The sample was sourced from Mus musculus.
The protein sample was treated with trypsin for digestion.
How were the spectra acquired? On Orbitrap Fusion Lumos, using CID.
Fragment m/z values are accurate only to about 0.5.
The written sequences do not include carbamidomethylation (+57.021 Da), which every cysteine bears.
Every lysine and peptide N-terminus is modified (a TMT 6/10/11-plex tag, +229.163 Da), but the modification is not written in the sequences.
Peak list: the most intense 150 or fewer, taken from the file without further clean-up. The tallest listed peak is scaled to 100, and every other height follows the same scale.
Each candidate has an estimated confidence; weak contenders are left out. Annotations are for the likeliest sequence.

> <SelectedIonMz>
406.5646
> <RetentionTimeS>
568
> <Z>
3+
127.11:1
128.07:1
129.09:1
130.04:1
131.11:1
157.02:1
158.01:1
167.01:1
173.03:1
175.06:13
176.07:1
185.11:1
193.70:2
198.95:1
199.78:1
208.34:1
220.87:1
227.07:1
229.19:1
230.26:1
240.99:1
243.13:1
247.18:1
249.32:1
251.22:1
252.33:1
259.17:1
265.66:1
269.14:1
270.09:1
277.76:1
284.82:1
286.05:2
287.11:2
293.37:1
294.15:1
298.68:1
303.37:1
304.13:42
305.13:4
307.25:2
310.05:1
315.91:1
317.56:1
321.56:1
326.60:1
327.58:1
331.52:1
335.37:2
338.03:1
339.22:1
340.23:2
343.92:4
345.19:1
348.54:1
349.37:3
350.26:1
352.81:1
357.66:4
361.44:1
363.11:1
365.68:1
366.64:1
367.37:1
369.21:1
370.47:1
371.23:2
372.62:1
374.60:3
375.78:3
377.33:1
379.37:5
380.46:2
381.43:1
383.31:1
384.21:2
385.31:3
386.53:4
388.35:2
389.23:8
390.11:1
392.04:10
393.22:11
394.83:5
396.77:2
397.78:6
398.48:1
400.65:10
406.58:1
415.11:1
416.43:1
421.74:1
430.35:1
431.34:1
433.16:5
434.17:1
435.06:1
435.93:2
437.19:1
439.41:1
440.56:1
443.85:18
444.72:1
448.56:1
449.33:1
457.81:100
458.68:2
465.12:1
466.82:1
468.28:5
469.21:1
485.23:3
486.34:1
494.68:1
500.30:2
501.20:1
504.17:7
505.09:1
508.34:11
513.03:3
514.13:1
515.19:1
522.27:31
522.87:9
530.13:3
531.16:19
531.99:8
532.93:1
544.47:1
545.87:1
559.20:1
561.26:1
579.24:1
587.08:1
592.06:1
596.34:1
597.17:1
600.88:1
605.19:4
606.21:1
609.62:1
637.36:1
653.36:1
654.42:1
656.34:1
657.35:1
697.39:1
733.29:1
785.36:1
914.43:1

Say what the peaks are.
175.06,y1+
304.13,y2+
433.16,y3+
504.17,y4+
605.19,y5+
485.23,b2+
357.66,b4++
393.22,b5++
457.81,b6++
522.27,b7++
468.28,b2-NH3+
400.65,parent-H2O+++
434.17,y3+ 13C
469.21,b2-NH3+ 13C
505.09,y4+ 13C
606.21,y5+ 13C

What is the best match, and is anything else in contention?
RVQTAEER
P(correct): 0.99
Alternative assignments: none in contention